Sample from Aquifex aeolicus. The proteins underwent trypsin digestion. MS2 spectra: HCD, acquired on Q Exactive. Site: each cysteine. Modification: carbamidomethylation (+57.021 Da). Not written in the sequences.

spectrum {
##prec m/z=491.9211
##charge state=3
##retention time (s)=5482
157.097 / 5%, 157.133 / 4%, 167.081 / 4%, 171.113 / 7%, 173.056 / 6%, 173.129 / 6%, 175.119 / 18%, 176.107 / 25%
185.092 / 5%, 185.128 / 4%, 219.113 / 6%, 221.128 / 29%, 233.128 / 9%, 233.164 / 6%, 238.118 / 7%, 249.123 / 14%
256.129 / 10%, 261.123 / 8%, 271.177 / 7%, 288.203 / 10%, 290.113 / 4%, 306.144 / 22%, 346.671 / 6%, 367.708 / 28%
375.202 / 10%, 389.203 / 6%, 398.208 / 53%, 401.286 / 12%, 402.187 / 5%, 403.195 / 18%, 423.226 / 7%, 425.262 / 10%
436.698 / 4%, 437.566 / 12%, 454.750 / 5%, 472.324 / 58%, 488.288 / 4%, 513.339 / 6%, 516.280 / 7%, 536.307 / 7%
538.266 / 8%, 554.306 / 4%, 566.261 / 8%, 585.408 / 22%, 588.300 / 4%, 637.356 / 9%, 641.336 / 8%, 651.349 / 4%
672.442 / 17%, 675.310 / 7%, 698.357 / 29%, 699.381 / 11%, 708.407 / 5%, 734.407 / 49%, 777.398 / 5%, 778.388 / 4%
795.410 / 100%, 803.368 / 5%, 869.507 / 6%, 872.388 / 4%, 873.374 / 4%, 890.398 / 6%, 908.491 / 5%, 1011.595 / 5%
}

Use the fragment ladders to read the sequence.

Charge 3+ and m/z 491.9211 put the neutral mass of the precursor at 1472.741 Da.

y ions, from the C-terminus, starting at water plus a proton (19.018):
y1 175.119: +156.101 = R
y2 288.203: +113.084 = L/I
y3 425.262: +137.059 = H
y4 554.306: +129.044 = E
y5 641.336: +87.030 = S
y6 698.357: +57.021 = G
y7 795.410: +97.053 = P
y8 908.491: +113.081 = L/I
Gap from the last y ion to MH+: 565.26 = a gap that this step does not resolve

From the N-terminus, the b series, with one proton (1.007) as its origin:
b2 261.123: +260.116 = a gap that may be L/I + M(+15.99), or P + Y (this step gives no order)
b ion 566.261: +305.138 = a gap that this step does not resolve

From these steps alone: <260.116><305.138>LPGSEHLR. I and L are not distinguished.

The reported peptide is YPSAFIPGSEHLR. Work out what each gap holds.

YP weighs 260.116, for the gap of 260.116.
SAF weighs 305.138, for the gap of 305.138.
The peptide's calculated mass is 1472.741 Da.

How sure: 0.99
Ions assigned:
y1+ 175.119
a2+ 233.128
PSA-H2O internal 238.118
PSA internal 256.129
b2+ 261.123
y2-NH3+ 271.177
y2+ 288.203
SAF internal 306.144
y7-H2O++ 389.203
y7++ 398.208
PSAF internal 403.195
y3+ 425.262
y12+++ 437.566
y8++ 454.750
PSAFI internal 516.280
a5+ 538.266
y4+ 554.306
b5+ 566.261
y5+ 641.336
y6+ 698.357
y7-H2O+ 777.398
y7-NH3+ 778.388
y7+ 795.410
y8+ 908.491